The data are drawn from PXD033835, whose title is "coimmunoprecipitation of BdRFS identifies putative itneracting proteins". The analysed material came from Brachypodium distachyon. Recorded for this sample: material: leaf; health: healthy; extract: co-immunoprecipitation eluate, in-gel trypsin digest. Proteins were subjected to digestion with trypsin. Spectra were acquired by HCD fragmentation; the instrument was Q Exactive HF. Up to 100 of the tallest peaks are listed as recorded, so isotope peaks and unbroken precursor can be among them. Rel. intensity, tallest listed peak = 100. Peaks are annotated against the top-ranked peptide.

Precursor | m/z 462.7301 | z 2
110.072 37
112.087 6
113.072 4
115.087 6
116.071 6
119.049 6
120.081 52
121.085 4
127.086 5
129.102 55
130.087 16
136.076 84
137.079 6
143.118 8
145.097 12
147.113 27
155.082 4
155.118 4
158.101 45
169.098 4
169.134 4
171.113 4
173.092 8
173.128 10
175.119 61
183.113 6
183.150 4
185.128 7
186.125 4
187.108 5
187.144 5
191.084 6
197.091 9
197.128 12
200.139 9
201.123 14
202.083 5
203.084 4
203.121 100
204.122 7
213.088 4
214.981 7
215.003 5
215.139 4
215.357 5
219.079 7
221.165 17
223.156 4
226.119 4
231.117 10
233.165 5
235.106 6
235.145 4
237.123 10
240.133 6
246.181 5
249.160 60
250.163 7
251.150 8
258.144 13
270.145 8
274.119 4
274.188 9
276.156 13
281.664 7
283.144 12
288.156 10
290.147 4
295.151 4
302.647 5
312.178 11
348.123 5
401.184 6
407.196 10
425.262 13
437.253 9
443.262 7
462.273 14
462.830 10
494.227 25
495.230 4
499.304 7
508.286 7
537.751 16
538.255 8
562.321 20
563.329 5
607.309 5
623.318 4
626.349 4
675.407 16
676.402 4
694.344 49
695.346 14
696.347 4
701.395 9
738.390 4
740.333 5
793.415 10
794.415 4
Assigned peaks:
147.113,y1 +K
276.156,y2 +E
407.196,y3 +M
494.227,y4 +S
607.309,y5 +I
694.344,y6 +S
793.415,y7 +V
231.117,b2 +MV
129.102,y1-H2O
130.087,y1-NH3
258.144,y2-H2O
295.151,y5-H2O^2
203.121,a2
270.145,internal SIS-H2O
288.156,internal SIS
348.123,internal SME
204.122,a2 iso1
495.230,y4 iso1
695.346,y6 iso1
696.347,y6 iso2
794.415,y7 iso1
ID: MVSISMEK
Posterior probability: 99%
Could also be: none
PTMs: none | Monoisotopic mass: 923.4456 Da | Precursor error: +0.0 ppm | Explained intensity: 31% | Bond coverage: 7 of 7 | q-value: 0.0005 | From protein: glycine--tRNA ligase (LOC100824721, A0A0Q3FLU4) | Taxon: Brachypodium distachyon